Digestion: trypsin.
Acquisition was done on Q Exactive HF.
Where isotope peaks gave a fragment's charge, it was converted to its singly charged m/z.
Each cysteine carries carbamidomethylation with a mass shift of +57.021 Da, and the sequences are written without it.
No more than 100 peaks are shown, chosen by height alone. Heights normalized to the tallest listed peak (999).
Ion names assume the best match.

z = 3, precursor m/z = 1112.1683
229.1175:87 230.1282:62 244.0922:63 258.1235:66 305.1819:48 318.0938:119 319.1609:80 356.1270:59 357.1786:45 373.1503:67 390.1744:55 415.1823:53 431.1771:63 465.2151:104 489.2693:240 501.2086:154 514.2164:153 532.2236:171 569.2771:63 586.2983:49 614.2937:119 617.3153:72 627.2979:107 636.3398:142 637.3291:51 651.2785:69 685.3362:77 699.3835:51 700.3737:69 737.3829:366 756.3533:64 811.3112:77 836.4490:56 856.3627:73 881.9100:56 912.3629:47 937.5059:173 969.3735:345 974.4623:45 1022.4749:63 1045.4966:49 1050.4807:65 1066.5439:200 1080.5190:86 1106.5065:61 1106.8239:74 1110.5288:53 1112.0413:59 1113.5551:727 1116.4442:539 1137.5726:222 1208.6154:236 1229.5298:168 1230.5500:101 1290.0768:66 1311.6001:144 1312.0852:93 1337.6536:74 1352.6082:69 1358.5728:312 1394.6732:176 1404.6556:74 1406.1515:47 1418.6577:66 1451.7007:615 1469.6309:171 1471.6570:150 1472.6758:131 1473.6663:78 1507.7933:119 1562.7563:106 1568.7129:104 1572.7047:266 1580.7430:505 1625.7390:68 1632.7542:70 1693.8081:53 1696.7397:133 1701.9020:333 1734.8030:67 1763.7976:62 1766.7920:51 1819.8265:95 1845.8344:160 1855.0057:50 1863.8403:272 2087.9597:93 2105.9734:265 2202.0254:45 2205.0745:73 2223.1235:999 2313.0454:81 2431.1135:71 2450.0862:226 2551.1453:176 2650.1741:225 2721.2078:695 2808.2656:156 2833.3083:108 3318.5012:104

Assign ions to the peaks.
305.1819: y3 +SAK; 465.2151: y4 +C; 651.2785: y6 +GE; 811.3112: y7 +C; 912.3629: y8 +T; 969.3735: y9 +G; 1116.4442: y10 +F; 1229.5298: y11 +I; 1358.5728: y12 +E; 1471.6570: y13 +I; 1572.7047: y14 +T; 1766.7920: y16 +GH; 2313.0454: y21; 2450.0862: y22 +H; 1290.0768: y23^2+ +E; 2650.1741: y24 +A; 2721.2078: y25 +A; 258.1235: b2 +WA; 373.1503: b3 +D; 501.2086: b4 +Q; 614.2937: b5 +I; 685.3362: b6 +A; 1022.4749: b9 +AEH; 1469.6309: b13; 1568.7129: b14 +V; 1625.7390: b15 +G; 881.9100: b16^2+ +H; 1863.8403: b17 +T; 2105.9734: b19 +IE; 1352.6082: y25-17^2+; 1845.8344: b17-18; 2087.9597: b19-18; 2202.0254: b20-17; 230.1282: a2; 586.2983: a5; 1106.5065: parent-17^3+; 244.0922: DQ internal; 357.1786: DQI internal

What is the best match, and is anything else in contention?
WADQIAAEHGFQDVGHTIEIFGTCGECSAK
Confidence in the match: near certain

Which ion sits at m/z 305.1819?
What appears at m/z 305.1819 is y3, namely the last 3 residues (SAK), charge 1+.